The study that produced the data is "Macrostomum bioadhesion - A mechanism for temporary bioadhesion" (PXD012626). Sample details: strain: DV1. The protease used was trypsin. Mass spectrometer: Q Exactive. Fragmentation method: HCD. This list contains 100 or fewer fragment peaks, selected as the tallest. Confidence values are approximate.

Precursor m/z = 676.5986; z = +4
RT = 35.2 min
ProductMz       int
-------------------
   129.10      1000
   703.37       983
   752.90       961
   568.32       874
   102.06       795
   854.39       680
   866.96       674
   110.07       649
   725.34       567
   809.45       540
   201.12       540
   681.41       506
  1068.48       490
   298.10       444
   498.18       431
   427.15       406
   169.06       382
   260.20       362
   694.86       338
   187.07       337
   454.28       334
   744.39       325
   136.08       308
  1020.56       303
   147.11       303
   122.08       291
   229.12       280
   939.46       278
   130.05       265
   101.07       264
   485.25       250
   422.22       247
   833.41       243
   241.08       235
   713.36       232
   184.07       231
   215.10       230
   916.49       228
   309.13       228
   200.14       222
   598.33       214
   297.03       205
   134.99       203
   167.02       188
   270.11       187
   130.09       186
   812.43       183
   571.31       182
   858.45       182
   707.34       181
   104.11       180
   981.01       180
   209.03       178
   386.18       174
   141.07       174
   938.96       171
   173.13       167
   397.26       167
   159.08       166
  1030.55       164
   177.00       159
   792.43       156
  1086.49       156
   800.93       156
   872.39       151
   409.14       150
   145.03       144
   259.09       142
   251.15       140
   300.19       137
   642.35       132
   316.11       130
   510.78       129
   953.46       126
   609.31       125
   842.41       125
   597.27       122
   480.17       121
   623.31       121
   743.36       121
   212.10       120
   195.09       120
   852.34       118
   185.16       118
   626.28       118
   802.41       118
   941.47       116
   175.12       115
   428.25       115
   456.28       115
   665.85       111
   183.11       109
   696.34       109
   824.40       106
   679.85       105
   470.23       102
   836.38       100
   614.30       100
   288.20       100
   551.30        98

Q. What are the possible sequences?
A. {"EGEEAKVEVDLVNRDPNQLNGHLK": 0.99}

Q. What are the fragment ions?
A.
m/z 147.11: y1
m/z 260.20: y2
m/z 397.26: y3
m/z 454.28: y4
m/z 568.32: y5
m/z 681.41: y6
m/z 1020.56: y9
m/z 510.78: y9++
m/z 703.37: y12++
m/z 752.90: y13++
m/z 809.45: y14++
m/z 866.96: y15++
m/z 916.49: y16++
m/z 981.01: y17++
m/z 1030.55: y18++
m/z 187.07: b2
m/z 316.11: b3
m/z 743.36: b7
m/z 872.39: b8
m/z 1086.49: b10
m/z 842.41: b15++
m/z 129.10: y1-H2O
m/z 130.09: y1-NH3
m/z 792.43: y7-NH3
m/z 694.86: y12-NH3++
m/z 744.39: y13-NH3++
m/z 800.93: y14-NH3++
m/z 858.45: y15-NH3++
m/z 169.06: b2-H2O
m/z 298.10: b3-H2O
m/z 427.15: b4-H2O
m/z 498.18: b5-H2O
m/z 626.28: b6-H2O
m/z 725.34: b7-H2O
m/z 854.39: b8-H2O
m/z 953.46: b9-H2O
m/z 1068.48: b10-H2O
m/z 833.41: b15-H2O++
m/z 938.96: b17-H2O++
m/z 102.06: a1
m/z 159.08: a2
m/z 195.09: int(GH)
m/z 200.14: int(AK)
m/z 201.12: int(VE-CO)
m/z 212.10: int(PN)
m/z 215.10: int(VD)
m/z 229.12: int(VE)
m/z 241.08: int(EE-H2O)
m/z 251.15: int(HL)
m/z 259.09: int(EE)
m/z 309.13: int(NGH)
m/z 386.18: int(NRD)
m/z 422.22: int(LNGH)
m/z 428.25: int(EAKV)
m/z 456.28: int(KVEV)
m/z 470.23: int(NQLN)
m/z 485.25: int(VNRD)
m/z 101.07: Q immonium
m/z 110.07: H immonium
m/z 939.46: b17-H2O++ M+1

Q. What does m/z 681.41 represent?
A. The peak at m/z 681.41 is assigned to y6, which represents the last 6 residues (LNGHLK), charge 1+.

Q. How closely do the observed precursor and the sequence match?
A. The calculated m/z equals 676.5979; accordingly, the error equals +1.1 ppm.

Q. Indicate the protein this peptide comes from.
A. Poly [ADP-ribose] polymerase (A0A1I8JBI9), residues 946 to 969 (other genes whose proteins hold it: 8).

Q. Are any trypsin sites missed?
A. Missed sites: 2, after K6 and R14.